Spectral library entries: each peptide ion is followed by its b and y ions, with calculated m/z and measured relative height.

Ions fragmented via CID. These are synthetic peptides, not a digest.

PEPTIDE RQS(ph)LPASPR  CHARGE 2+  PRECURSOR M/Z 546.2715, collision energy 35
175.12, 6% [y1];
272.17, 32% [y2];
285.17, 30% [b2];
320.69, 4% [y6++];
359.20, 13% [y3];
404.19, 1% [y7++];
430.24, 4% [y4];
452.17, 10% [b3];
459.22, 1% [b8++];
468.22, 24% [y8++];
527.29, 100% [y5];
565.25, 5% [b4];
640.38, 68% [y6];
662.30, 2% [b5];
733.34, 9% [b6];
807.38, 17% [y7];
820.37, 9% [b7];
917.42, 5% [b8]

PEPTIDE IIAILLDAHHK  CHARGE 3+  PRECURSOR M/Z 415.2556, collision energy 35
227.18, 17% [b2];
298.21, 2% [b3];
473.78, 5% [y8++];
492.27, 1% [y4];
509.30, 100% [y9++];
565.84, 17% [y10++]

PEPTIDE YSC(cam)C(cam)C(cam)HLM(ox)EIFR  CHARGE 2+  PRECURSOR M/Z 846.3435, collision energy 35
322.19, 38% [y2];
435.27, 50% [y3];
564.31, 62% [y4];
641.28, 25% [y9++];
711.35, 88% [y5];
721.30, 100% [y10++];
731.19, 25% [b5];
764.81, 88% [y11++];
824.43, 100% [y6];
868.25, 50% [b6];
961.49, 75% [y7];
981.34, 75% [b7];
1121.52, 62% [y8];
1128.37, 38% [b8];
1257.42, 38% [b9];
1281.55, 38% [y9];
1370.50, 38% [b10];
1517.57, 38% [b11]

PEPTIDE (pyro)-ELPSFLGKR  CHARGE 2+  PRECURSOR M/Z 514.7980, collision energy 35
175.12, 5% [y1];
303.21, 2% [y2];
310.70, 2% [y5++];
322.18, 2% [b3];
354.21, 2% [y6++];
360.24, 29% [y3];
402.74, 100% [y7++];
409.21, 2% [b4];
473.32, 21% [y4];
556.28, 4% [b5];
620.39, 13% [y5];
669.36, 2% [b6];
707.42, 13% [y6];
804.47, 6% [y7]

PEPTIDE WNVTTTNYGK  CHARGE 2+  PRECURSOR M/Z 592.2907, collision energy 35
204.13, 6% [y2];
301.13, 50% [b2];
367.20, 10% [y3];
400.20, 29% [b3];
442.23, 3% [y8++];
481.24, 14% [y4];
501.25, 6% [b4];
582.29, 15% [y5];
602.29, 1% [b5];
683.34, 31% [y6];
703.34, 1% [b6];
784.38, 100% [y7];
817.38, 1% [b7];
883.45, 70% [y8];
980.45, 3% [b8];
997.49, 8% [y9];
1037.47, 1% [b9]

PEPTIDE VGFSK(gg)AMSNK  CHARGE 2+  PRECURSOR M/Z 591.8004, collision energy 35
261.16, 14% [y2];
275.64, 1% [y5++];
304.17, 4% [b3];
348.19, 35% [y3];
352.69, 4% [b6++];
391.20, 4% [b4];
396.71, 4% [y6++];
418.21, 1% [b7++];
440.22, 18% [y7++];
461.73, 4% [b8++];
479.23, 36% [y4];
513.76, 100% [y8++];
518.75, 5% [b9++];
542.27, 59% [y9++];
550.27, 51% [y5];
633.34, 28% [b5];
704.37, 25% [b6];
792.40, 22% [y6];
835.41, 47% [b7];
879.44, 48% [y7];
922.45, 13% [b8];
1026.50, 7% [y8];
1036.49, 17% [b9];
1083.53, 6% [y9]

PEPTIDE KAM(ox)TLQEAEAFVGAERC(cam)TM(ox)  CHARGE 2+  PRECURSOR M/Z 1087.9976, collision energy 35
427.13, 2% [y3];
543.74, 4% [y9++];
561.31, 9% [b5];
579.26, 2% [y10++];
583.23, 18% [y4];
689.37, 5% [b6];
696.85, 2% [b13++];
712.28, 16% [y5];
732.36, 2% [b14++];
743.82, 4% [y13++];
783.31, 12% [y6];
807.85, 2% [y14++];
818.41, 16% [b7];
840.33, 89% [y7];
864.39, 5% [y15++];
874.94, 25% [b16++];
889.44, 11% [b8];
914.91, 4% [y16++];
939.40, 51% [y8];
954.95, 19% [b17++];
988.43, 5% [y17++];
1005.47, 39% [b18++];
1018.49, 26% [b9];
1023.95, 100% [y18++];
1157.51, 46% [y10];
1236.59, 21% [b11];
1286.55, 32% [y11];
1335.66, 42% [b12];
1357.59, 40% [y12];
1392.68, 5% [b13];
1463.72, 9% [b14];
1486.63, 23% [y13];
1592.76, 9% [b15];
1614.69, 21% [y14];
1727.77, 5% [y15];
1748.86, 4% [b16];
1828.82, 5% [y16]

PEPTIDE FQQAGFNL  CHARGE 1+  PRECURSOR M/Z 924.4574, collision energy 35
276.13, 7% [b2];
393.21, 1% [y3];
404.19, 23% [b3];
450.23, 2% [y4];
475.23, 25% [b4];
521.27, 21% [y5];
532.25, 14% [b5];
649.33, 61% [y6];
679.32, 100% [b6];
777.39, 4% [y7];
793.36, 81% [b7]